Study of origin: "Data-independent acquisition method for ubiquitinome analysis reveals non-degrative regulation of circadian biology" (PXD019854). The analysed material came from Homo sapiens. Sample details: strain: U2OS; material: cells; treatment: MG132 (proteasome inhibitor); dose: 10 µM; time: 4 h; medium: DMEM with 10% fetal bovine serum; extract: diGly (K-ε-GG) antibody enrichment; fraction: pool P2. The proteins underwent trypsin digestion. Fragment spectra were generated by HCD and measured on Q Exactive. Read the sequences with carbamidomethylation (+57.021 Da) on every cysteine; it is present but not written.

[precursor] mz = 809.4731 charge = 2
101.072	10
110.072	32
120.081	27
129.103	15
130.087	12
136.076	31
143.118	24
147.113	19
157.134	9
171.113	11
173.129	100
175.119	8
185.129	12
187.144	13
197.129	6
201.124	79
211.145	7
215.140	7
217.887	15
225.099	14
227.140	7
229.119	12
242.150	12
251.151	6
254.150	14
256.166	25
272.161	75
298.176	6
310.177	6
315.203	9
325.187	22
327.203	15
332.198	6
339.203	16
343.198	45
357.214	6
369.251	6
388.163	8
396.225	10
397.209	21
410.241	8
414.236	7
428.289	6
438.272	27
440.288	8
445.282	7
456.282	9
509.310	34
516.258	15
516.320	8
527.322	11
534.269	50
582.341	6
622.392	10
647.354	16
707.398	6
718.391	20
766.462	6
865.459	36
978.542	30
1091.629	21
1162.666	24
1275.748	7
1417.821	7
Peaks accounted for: 147.113 y1 +K | 310.177 y2 +Y | 397.209 y3 +S | 534.269 y4 +H | 647.354 y5 +I | 718.391 y6 +A | 865.459 y7 +F | 978.542 y8 +L | 1091.629 y9 +L | 1162.666 y10 +A | 1275.748 y11 +L | 1417.821 y13 +AA | 201.124 b2 +TV | 272.161 b3 +A | 343.198 b4 +A | 456.282 b5 +L | 527.322 b6 +A | 129.103 y1-H2O | 130.087 y1-NH3 | 516.258 y4-H2O | 254.150 b3-H2O | 325.187 b4-H2O | 438.272 b5-H2O | 509.310 b6-H2O | 622.392 b7-H2O | 173.129 a2 | 315.203 a4 | 428.289 a5 | 143.118 int(VA-CO) | 157.134 int(AL-CO) | 171.113 int(VA) | 185.129 int(AL) | 225.099 int(HS) | 242.150 int(VAA) | 251.151 int(IH) | 256.166 int(AAL) | 327.203 int(AALA) | 332.198 int(LFA) | 369.251 int(ALAL) | 388.163 int(HSY) | 445.282 int(ALLF) | 110.072 Imm-H | 120.081 Imm-F | 136.076 Imm-Y
Ranking:
1) TVAALALLFAIHSYK (prob. 0.99)
Mods: none
Mass error: +1.6 ppm
Explained intensity: 85%
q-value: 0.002
From protein: Structural maintenance of chromosomes protein 1A (SMC1A, Q14683)
Protein positions: 1134-1148
Protein's organism: Homo sapiens
Neutral mass: 1616.932 Da
Residues whose order the peaks leave open: T1-V2